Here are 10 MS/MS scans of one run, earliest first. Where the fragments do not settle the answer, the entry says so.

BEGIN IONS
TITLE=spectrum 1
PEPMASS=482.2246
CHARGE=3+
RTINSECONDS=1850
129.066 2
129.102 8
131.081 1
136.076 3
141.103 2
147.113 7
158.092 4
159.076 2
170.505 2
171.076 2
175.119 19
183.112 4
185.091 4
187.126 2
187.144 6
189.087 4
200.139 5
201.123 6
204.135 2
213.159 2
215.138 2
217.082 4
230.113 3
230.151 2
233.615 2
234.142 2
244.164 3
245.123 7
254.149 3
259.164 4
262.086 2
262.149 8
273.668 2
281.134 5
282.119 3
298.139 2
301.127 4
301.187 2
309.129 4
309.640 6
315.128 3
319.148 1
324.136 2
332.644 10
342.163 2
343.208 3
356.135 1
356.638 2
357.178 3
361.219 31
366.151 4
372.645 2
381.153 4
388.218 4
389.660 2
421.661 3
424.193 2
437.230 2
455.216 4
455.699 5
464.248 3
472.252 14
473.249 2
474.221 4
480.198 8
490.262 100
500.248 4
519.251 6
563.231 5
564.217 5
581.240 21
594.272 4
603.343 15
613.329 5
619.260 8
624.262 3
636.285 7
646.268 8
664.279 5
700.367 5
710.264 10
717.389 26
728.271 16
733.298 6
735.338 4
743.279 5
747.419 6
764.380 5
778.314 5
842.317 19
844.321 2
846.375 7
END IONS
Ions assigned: y4+ 490.26, y3+ 361.22, y6+ 717.39, b7+ 581.24, b9+ 842.32, y1+ 175.12, b8+ 728.27, y5+ 603.34, y4-H2O+ 472.25, b8-H2O+ 710.26, y2+ 262.15, b6+ 480.20, y2-NH3+ 245.12, b9-CH4SO+ 778.31, b8-CH4SO+ 664.28, y6-NH3+ 700.37, b7-H2O+ 563.23, b7-NH3+ 564.22, a4+ 281.13, b4+ 309.13, b5+ 366.15, y1-NH3+ 158.09, y3-H2O+ 343.21, int(NIE) 357.18, b9++ 421.66, b7-H2O++ 282.12, int(M(ox)N) 262.09
Rank 1: GGGHGNTM(ox)NIEVSR
Estimated probability: 99%
Error: -0.3 ppm
Backbone bonds with an ion: 10 of 13

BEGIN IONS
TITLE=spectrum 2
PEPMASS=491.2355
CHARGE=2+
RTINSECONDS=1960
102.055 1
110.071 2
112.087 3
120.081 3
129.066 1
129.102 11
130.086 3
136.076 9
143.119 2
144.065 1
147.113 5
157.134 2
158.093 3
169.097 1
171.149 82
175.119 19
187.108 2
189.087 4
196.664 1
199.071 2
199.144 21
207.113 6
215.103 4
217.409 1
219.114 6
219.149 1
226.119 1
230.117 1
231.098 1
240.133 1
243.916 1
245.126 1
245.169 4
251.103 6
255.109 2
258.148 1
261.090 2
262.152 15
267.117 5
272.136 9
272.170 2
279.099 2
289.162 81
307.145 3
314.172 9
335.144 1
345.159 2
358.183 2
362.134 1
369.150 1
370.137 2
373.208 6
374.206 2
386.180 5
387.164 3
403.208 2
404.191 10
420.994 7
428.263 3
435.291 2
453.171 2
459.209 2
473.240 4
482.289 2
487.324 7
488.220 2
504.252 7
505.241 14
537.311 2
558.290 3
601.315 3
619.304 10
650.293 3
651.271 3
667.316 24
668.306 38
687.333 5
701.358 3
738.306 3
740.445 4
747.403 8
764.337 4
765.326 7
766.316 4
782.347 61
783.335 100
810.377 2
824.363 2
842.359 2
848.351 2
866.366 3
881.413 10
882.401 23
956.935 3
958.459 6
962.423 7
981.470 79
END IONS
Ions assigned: y6+ 783.34, a2+ 171.15, y2+ 289.16, prec+ 981.47, y5+ 668.31, y7+ 882.40, b2+ 199.14, y1+ 175.12, y4+ 505.24, y3+ 404.19, Y immonium 136.08, b3+ 314.17, y2-NH3+ 272.14, y6-H2O+ 765.33, int(DY-CO) 251.10, y3-H2O+ 386.18, int(VD) 215.10, y5-H2O+ 650.29, y5-NH3+ 651.27, y3-NH3+ 387.16, R-NH3 immonium 112.09, y1-NH3+ 158.09, y4-NH3+ 488.22, int(DY) 279.10, int(VD-CO) 187.11
Rank 1: VVDYTN(deam)NR
Estimated probability: 99%
Error: +0.1 ppm
Backbone bonds with an ion: 7 of 7

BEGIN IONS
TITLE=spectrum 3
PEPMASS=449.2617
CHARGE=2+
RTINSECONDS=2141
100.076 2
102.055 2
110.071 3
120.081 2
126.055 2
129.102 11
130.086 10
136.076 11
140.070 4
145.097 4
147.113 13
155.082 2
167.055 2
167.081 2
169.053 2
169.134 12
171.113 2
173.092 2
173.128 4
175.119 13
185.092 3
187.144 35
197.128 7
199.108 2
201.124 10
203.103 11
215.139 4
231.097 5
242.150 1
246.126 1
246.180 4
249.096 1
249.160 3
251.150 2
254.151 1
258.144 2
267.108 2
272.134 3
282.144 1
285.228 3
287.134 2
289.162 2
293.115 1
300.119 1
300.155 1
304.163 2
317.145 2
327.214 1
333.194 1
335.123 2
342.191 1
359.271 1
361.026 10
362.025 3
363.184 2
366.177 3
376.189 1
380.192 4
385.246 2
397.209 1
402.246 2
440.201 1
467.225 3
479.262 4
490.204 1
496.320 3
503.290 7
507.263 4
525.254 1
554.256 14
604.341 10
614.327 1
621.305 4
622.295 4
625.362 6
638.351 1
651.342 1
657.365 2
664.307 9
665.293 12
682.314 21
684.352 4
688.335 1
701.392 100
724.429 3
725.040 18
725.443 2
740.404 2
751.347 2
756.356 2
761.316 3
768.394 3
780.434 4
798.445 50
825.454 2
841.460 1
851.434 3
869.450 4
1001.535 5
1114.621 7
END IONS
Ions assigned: y1+ 147.11, y1-H2O+ 129.10, y1-NH3+ 130.09, y5+ 625.36, a2+ 145.10, y2+ 246.18, H immonium 110.07, y6+ 724.43, y4+ 496.32, b2+ 173.09, E immonium 102.06, b2-H2O+ 155.08, y3+ 359.27, b3-H2O+ 254.15, b6+ 651.34
Rank 1: ATVEHLVK at M+1
Estimated probability: 80%

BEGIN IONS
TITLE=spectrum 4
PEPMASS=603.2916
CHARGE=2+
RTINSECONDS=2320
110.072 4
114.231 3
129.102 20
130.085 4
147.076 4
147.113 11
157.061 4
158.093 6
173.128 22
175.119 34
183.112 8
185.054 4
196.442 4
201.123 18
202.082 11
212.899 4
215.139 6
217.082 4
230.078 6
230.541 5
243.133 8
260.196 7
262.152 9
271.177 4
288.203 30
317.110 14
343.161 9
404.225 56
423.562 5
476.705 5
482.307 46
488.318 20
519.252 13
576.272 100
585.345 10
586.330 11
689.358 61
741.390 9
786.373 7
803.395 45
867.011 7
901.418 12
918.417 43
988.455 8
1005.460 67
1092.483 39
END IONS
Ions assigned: y6+ 576.27, y10+ 1005.46, y7+ 689.36, y4+ 404.23, y8+ 803.40, y9+ 918.42, y11+ 1092.48, y1+ 175.12, a2+ 173.13, b2+ 201.12, int(SN(deam)N) 317.11, y5+ 519.25, int(N(deam)N-CO) 202.08, int(N(deam)NI) 343.16, b2-H2O+ 183.11, y8-NH3+ 786.37, int(N(deam)N) 230.08, y1-NH3+ 158.09, int(DT) 217.08
Rank 1: LSSN(deam)NIGDTGAR
Estimated probability: 99%
Error: +0.2 ppm
Backbone bonds with an ion: 9 of 11

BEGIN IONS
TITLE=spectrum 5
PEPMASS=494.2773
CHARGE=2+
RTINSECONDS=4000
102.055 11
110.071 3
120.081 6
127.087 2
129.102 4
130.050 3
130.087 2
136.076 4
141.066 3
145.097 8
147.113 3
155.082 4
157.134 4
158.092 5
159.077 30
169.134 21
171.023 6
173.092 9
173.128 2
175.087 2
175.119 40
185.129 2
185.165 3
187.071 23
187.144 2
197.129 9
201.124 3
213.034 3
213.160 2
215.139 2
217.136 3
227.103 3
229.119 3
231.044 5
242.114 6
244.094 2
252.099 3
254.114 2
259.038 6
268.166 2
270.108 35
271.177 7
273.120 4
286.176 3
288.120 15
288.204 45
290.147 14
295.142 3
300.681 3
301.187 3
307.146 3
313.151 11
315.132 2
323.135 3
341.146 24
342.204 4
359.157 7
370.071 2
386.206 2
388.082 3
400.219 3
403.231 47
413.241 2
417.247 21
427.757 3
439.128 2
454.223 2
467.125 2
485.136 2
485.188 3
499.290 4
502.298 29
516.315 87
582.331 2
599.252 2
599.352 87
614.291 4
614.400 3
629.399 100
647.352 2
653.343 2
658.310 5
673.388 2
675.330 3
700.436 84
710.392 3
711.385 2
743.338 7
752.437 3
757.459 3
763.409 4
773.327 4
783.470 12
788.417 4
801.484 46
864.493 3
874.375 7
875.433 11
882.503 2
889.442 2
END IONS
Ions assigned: none
Rank 1: not identified

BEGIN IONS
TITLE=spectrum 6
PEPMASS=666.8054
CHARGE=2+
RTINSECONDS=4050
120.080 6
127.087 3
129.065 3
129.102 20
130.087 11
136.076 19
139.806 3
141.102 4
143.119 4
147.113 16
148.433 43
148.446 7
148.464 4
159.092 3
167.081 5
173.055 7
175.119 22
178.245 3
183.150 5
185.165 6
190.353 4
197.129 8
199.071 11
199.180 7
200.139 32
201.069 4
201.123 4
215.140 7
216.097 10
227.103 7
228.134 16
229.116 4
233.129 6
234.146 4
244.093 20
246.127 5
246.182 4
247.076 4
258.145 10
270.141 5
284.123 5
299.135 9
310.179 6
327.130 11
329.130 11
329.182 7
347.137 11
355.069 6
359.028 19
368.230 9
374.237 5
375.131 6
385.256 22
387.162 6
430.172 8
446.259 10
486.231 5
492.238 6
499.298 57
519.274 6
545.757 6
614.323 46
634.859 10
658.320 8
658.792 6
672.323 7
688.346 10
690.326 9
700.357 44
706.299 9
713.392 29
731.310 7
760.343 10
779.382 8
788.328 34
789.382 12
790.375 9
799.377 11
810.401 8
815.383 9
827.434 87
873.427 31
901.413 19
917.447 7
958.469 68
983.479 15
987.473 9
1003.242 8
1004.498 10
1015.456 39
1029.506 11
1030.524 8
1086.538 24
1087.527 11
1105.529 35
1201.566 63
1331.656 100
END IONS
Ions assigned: y7+ 827.43, y8+ 958.47, y11+ 1201.57, y4+ 499.30, y5+ 614.32, y6+ 713.39, y10+ 1086.54, y1+ 175.12, y3+ 385.26, int(N(deam)GA) 244.09, int(DNP) 327.13, y9+ 1029.51, a4+ 347.14, y3-NH3+ 368.23, y7-NH3+ 810.40, b4+ 375.13, b2+ 247.08
Rank 1: MN(deam)GAMNVDNPLR
Estimated probability: 99%
Error: +0.0 ppm
Backbone bonds with an ion: 10 of 11

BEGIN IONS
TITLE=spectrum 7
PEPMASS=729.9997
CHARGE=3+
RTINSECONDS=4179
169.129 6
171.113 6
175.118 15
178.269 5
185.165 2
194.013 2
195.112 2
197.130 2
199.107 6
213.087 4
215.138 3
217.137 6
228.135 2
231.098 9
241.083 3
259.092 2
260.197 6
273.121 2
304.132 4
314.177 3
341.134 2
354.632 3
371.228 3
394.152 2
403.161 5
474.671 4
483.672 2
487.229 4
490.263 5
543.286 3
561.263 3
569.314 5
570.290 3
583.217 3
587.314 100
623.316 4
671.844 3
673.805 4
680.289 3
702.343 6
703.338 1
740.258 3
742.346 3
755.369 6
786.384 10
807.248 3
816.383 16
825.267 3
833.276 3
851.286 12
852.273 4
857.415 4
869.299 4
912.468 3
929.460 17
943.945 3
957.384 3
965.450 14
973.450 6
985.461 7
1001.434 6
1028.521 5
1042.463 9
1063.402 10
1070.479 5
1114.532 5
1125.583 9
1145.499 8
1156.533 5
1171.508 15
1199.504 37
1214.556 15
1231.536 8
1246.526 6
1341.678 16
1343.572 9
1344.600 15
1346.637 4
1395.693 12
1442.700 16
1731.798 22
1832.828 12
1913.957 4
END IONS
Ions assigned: y5+ 587.31, y15+ 1731.80, y8+ 929.46, y7+ 816.38, y1+ 175.12, y17++ 965.45, b7-H2O+ 851.29, y16+ 1832.83, b9+ 1063.40, y14++ 786.38, y10+ 1125.58, a2+ 231.10, y6+ 702.34, int(PT-CO) 171.11, int(PT) 199.11, y5-H2O+ 569.31, y4+ 490.26, y9+ 1028.52, b7+ 869.30, int(DP) 213.09, b2-H2O+ 241.08, y5-NH3+ 570.29, b2+ 259.09, int(LN) 228.14, y2-NH3+ 273.12, int(PV) 197.13, y3++ 195.11
Rank 1: EEPTC(cam)ETPPPVLNDPTVDR, carrying a sodium ion in place of a proton (+21.982 Da) at an undetermined site
Estimated probability: 90%

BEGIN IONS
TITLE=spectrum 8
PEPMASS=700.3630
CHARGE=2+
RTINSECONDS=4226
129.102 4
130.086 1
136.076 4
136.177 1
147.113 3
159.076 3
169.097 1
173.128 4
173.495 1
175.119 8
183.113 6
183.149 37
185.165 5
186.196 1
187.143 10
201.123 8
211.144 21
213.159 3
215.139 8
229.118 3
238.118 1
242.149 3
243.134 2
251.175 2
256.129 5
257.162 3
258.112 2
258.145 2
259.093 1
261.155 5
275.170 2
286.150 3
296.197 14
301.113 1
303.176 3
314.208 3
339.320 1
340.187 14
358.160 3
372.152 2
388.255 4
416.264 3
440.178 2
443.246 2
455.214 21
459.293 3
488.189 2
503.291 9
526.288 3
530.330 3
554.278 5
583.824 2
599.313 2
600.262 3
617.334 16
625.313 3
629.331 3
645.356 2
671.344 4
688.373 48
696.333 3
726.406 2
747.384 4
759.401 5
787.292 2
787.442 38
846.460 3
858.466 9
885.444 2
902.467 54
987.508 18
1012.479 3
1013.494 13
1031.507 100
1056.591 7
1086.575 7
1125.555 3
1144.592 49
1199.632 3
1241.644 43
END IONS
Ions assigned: y9+ 1031.51, y8+ 902.47, y10+ 1144.59, y6+ 688.37, y11+ 1241.64, y7+ 787.44, int(PL-CO) 183.15, int(PL) 211.14, int(PLED) 455.21, y5+ 617.33, int(PLE) 340.19, y9-H2O+ 1013.49, y4+ 503.29, y1+ 175.12, int(SI) 201.12, int(LE-CO) 215.14, int(SI-H2O) 183.11, b3+ 256.13, int(PLEDV) 554.28, int(SI-CO) 173.13, y6-NH3+ 671.34, y2+ 303.18, int(LED) 358.16, y2-NH3+ 286.15, int(IQ) 242.15, b2+ 159.08, int(PLEDVA) 625.31, y3+ 416.26, int(LE) 243.13, y8-NH3+ 885.44, int(AP) 169.10, b3-H2O+ 238.12
Rank 1: SAPLEDVANSIQR
Estimated probability: 99%
Error: +0.8 ppm
Backbone bonds with an ion: 11 of 12

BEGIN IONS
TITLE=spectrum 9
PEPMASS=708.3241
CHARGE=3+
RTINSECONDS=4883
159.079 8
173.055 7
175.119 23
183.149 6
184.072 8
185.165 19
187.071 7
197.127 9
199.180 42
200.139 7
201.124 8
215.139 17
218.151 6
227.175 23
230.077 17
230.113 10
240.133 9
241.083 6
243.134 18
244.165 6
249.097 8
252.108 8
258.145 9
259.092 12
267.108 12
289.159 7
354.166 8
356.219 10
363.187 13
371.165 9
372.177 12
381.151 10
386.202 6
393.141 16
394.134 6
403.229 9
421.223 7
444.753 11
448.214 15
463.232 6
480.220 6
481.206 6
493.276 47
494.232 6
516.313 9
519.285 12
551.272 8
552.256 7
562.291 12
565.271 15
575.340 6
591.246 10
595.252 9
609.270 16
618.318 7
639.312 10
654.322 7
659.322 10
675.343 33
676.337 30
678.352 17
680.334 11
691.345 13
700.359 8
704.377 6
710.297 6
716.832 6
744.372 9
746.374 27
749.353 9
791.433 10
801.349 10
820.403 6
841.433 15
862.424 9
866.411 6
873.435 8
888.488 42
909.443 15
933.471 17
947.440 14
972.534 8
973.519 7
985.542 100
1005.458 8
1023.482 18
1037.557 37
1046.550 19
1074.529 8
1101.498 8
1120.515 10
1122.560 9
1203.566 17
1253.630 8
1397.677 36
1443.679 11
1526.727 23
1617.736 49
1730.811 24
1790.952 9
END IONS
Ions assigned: y14+ 1617.74, y7+ 675.34, y8+ 746.37, y15+ 1730.81, y1+ 175.12, y10+ 1023.48, b2+ 230.08, b3+ 393.14, y4+ 448.21, y9+ 909.44, y16++ 947.44, y11+ 1122.56, y10-H2O+ 1005.46, y6+ 618.32
Rank 1: NDYIWDH(cam)VNYAGAVTGDR
Estimated probability: 70%
Alternatives: NDYIWD(cam)HVNYAGAVTGDR 5%

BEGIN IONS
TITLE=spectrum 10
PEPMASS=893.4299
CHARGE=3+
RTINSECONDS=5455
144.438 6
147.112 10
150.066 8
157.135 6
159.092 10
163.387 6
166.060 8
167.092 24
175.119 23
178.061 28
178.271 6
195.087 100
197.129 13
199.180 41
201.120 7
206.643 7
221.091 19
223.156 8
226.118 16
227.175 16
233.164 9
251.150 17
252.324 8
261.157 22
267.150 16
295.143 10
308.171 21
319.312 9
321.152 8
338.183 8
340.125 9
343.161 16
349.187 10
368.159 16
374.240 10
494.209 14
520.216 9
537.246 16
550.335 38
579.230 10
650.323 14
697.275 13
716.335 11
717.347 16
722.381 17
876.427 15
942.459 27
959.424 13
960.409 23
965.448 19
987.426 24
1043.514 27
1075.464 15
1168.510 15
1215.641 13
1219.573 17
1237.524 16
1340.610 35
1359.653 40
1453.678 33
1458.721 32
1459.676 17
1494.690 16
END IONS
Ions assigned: b2+ 195.09, y12+ 1340.61, y13+ 1453.68, a2+ 167.09, y2+ 261.16, b3+ 308.17, b9+ 965.45, int(LDN) 343.16, b5+ 537.25, y10+ 1168.51, b6+ 650.32, y3+ 374.24, y1+ 147.11, b5-NH3+ 520.22
Rank 1: GHLDNISNNLFLTATNAENNELNK and a sodium ion in place of a proton (+21.982 Da), position not fixed by the fragments
Estimated probability: 40%

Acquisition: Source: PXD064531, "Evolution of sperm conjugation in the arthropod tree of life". The study traces how sperm conjugation evolved across arthropods and uses comparative proteomics of spermatostyles (sperm conjugate structures) from true bugs to test for molecular convergence with beetles. Spermatostyles pooled from several males were prepared in two replicate samples per species, each split into four gel slices. The sample: organism: Cuerna striata; material: spermatostyles (pooled from several males); extract: SDS-PAGE gel slice, in-gel tryptic digest; fraction: gel slice 3. Proteolysis was carried out with trypsin. Instrument | Orbitrap Fusion Lumos.